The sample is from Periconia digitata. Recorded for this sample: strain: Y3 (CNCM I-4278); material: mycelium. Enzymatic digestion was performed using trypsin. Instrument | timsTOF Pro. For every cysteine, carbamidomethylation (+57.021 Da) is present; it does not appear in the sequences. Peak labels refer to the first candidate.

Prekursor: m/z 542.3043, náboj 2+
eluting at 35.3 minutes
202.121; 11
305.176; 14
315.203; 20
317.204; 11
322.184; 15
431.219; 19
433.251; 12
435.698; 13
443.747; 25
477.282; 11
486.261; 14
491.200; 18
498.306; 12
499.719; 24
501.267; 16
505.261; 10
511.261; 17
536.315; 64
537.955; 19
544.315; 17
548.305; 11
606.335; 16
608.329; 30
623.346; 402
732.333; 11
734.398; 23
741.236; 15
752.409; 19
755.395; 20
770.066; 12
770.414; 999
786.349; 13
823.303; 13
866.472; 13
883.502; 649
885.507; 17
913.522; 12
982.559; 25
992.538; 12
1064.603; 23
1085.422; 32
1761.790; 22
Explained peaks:
322.184 y2 +FR
536.315 y4 +TI
623.346 y5 +S
770.414 y6 +F
883.502 y7 +I
982.559 y8 +V
548.305 b5
752.409 y6-18
866.472 y7-17
433.251 y7-18^2
Proposed peptide: TVIFSTIFR
Certainty: high
Chemical formula: C52H82N12O13
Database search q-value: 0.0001
Protein: Arp2/3 complex 34 kDa subunit (PDIGIT_LOCUS4640, A0A9W4XNI5)
Position in protein: 259-267
Observed mass: 1082.594 Da
Cleavage: one end was not made by the enzyme